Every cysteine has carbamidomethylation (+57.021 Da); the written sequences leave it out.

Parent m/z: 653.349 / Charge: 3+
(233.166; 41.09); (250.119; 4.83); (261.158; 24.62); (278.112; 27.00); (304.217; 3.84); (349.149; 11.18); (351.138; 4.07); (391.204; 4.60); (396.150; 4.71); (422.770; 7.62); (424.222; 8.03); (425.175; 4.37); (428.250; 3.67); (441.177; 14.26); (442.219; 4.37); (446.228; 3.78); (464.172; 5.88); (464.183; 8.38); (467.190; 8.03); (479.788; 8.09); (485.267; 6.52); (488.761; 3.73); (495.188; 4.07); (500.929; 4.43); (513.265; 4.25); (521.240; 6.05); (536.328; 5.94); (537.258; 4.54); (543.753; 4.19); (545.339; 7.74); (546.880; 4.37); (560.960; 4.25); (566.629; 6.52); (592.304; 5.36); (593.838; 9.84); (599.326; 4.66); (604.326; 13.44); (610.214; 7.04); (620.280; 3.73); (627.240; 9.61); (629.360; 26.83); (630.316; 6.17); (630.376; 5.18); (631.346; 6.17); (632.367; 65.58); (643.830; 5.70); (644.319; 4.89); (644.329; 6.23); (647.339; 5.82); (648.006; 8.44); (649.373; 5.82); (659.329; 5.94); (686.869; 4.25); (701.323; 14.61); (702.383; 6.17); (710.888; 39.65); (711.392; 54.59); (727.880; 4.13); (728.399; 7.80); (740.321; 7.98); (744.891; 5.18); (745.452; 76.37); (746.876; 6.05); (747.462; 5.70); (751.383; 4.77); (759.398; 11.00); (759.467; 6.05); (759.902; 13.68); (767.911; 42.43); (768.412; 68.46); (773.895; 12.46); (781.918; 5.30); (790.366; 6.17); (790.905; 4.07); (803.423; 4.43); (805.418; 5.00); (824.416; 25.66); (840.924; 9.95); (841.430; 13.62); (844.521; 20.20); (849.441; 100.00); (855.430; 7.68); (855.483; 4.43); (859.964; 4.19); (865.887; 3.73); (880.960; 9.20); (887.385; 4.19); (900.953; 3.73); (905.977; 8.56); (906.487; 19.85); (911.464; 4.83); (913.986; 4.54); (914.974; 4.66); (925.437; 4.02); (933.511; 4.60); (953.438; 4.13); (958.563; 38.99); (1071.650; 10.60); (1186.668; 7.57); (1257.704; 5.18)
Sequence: FLYNYADINVLSELKR [99%]
PTMs: none; Monoisotopic mass: 1957.0309 Da; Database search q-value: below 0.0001; Precursor neutral mass: 1957.025 Da; Residues whose order the peaks leave open: E13-R16
Peak assignments: a2 at 233.166; internal-YN-28 at 250.119; b2 at 261.158; internal-YN at 278.112; internal-NYA at 349.149; y7^2+ at 422.770; b3 at 424.222; internal-YNY at 441.177; internal-NYAD at 464.172; y8^2+ at 479.788; b4-17 at 521.240; y9^2+ at 536.328; y4 at 545.339; y14^3+ at 566.629; y10^2+ at 593.838; y15^3+ at 604.326; y11^2+ at 629.360; y5 at 632.367; prec-18^3+ at 647.339; b5 at 701.323; y12-17^2+ at 702.383; y12^2+ at 710.888; y12^2+ isotope at 711.392; y6 at 745.452; y13-17^2+ at 759.398; y13-17^2+ isotope at 759.902; y13^2+ at 767.911; y13^2+ isotope at 768.412; y14-17^2+ at 840.924; y14-17^2+ isotope at 841.430; y7 at 844.521; y14^2+ at 849.441; b7 at 887.385; y15^2+ at 905.977; y8 at 958.563; y9 at 1071.650; y10 at 1186.668; y11 at 1257.704

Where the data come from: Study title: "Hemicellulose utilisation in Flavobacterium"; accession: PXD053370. Taxonomy: Flavobacterium sp. F52. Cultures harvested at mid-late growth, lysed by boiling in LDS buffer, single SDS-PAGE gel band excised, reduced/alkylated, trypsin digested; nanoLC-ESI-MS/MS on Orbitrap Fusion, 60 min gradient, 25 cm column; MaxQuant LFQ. Conditions of this sample: material: whole cells; medium: minimal A medium with glucose. Enzymatic digestion was performed using trypsin. Spectra were acquired on Orbitrap Fusion.